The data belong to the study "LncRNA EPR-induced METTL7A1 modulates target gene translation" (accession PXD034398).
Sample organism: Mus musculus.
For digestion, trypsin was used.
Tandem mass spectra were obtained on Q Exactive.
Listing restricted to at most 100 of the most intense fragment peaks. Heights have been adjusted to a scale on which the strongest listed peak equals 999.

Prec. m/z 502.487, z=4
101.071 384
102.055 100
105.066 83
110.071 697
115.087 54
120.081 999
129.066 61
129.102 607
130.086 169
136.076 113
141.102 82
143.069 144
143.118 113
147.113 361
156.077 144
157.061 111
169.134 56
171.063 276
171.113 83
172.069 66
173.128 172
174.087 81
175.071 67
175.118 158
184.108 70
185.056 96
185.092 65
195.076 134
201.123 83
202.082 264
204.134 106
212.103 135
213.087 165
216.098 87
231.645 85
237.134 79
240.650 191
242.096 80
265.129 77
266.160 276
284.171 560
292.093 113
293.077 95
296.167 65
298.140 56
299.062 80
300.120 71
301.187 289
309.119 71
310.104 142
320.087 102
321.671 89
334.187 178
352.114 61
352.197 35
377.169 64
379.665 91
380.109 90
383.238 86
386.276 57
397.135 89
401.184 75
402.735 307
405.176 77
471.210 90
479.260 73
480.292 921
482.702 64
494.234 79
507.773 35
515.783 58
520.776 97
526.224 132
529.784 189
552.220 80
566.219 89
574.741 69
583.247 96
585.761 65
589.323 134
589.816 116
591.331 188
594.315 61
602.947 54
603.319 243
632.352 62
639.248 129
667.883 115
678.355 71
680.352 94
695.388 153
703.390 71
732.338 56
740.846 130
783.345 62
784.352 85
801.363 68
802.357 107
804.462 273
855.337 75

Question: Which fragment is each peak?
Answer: imm Q at 101.071, imm E at 102.055, imm H at 110.071, imm F at 120.081, y1-H2O at 129.102, y1-NH3 at 130.086, y1 at 147.113, a2 at 184.108, b2-NH3 at 195.076, b2 at 212.103, y4++ at 240.650, y2-H2O at 266.160, y2 at 284.171, y5-NH3++ at 296.167, int. PDS at 300.120, b3-H2O at 309.119, b3-NH3 at 310.104, int. PVH at 334.187, y3 at 383.238, b4-NH3 at 397.135, y4 at 480.292, y13+++ at 494.234, b11++ at 583.247, y6-NH3 at 678.355, y6 at 695.388, y13-NH3++ at 732.338, y13++ at 740.846

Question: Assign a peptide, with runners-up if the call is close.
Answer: NPDSLGNEHNSFSQPVHK (confident)